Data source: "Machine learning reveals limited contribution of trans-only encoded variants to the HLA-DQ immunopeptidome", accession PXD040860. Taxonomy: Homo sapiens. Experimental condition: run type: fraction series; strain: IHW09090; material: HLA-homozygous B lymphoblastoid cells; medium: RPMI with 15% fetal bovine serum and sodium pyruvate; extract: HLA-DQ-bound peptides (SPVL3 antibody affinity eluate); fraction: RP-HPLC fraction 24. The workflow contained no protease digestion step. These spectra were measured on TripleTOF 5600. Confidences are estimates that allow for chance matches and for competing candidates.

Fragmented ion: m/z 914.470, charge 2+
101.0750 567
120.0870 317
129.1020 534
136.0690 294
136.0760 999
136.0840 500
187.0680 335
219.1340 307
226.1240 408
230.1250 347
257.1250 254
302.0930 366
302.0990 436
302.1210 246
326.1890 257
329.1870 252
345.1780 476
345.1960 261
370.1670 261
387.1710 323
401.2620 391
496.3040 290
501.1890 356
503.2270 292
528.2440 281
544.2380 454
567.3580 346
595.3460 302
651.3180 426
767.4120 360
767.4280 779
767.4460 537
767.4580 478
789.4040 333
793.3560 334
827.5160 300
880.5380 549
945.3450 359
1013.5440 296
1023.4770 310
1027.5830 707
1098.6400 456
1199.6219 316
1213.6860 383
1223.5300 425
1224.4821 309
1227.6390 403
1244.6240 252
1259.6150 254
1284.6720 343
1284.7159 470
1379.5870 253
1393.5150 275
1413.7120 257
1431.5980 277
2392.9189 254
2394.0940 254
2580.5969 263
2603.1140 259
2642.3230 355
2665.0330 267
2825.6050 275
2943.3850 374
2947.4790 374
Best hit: ADDLEGEAFLPLREVPG
Reliability: firm, 99%
Not ruled out: n/a
Mods: none
Calculated monoisotopic mass: 1826.9050 Da
Share of listed intensity explained: 16%
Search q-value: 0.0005
Source protein: Protein unc-13 homolog D (UNC13D, Q70J99)
Protein positions: 1011-1027
Protein's organism: Homo sapiens
Observed mass: 1826.925 Da
Ion assignments: b2 (187.0680), b3 (302.0990), y7 (767.4460), y8 (880.5380), y9 (1027.5830), y10 (1098.6400), y12 (1284.7159), y13 (1413.7120)